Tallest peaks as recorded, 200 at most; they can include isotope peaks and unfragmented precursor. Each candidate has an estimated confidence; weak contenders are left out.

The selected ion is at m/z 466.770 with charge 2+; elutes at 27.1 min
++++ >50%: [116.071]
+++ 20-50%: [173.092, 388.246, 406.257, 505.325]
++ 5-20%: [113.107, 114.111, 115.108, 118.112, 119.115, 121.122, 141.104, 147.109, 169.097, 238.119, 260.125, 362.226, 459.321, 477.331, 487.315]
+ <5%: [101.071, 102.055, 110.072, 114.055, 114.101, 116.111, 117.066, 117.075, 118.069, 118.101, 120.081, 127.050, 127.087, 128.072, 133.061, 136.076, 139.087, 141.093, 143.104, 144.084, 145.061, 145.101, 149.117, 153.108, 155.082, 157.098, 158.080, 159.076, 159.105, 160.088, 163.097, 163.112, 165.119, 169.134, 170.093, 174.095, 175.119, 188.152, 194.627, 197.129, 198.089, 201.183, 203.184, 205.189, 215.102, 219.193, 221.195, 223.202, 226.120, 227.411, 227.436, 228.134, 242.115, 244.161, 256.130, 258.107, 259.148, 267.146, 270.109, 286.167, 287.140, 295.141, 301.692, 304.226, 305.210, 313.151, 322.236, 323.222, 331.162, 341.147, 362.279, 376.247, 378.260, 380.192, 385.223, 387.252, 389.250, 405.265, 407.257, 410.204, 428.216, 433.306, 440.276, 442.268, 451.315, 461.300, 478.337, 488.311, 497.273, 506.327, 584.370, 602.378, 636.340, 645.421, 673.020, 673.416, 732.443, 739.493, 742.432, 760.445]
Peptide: (itraq8)-TVPASGP
Confidence: 98%
Alternative assignments: none found
Modified residues: an iTRAQ 8-plex tag on the N-terminus
Elemental formula: C34[13C]7H69N10[15N]O13
Matched intensity: 55%
Backbone bonds with an ion: 5 of 6
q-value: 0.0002
From protein: NADH dehydrogenase [ubiquinone] 1 alpha subcomplex subunit 9, mitochondrial (NDUFA9, A0A8C2QSR2)
Protein positions: 406-412
Fragment matches: 173.092: y2, 505.325: b2, 406.257: b1, 113.107: reporter, 119.115: reporter, 114.111: reporter, 487.315: b2-H2O, 118.112: reporter, 121.122: reporter, 115.108: reporter, 477.331: a2, 169.097: int(PA), 238.119: int(PAS-H2O), 260.125: y3, 256.130: int(PAS), 313.151: y4-H2O, 673.416: b4, 305.210: tag ion, 145.061: int(SG), 645.421: a4, 428.216: y5, 378.260: a1, 410.204: y5-H2O, 242.115: y3-H2O, 602.378: b3, 760.445: b5, 742.432: b5-H2O, 116.111: reporter, 506.327: b2 isotope, 155.082: y2-H2O, 117.066: int(SG-CO), 584.370: b3-H2O, 127.050: int(SG-H2O), 118.101: reporter, 159.076: int(AS), 331.162: y4, 478.337: a2 isotope, 197.129: int(VP), 174.095: y2 isotope, 169.134: int(VP-CO), 407.257: b1 isotope

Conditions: The sample was sourced from Capra hircus. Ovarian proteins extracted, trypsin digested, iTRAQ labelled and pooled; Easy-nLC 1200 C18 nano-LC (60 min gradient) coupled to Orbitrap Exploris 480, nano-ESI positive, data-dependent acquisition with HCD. The sample: strain: Anhui white goat; material: ovary; itraq mix: prepubertal and pubertal ovaries. Proteolytic enzyme: trypsin.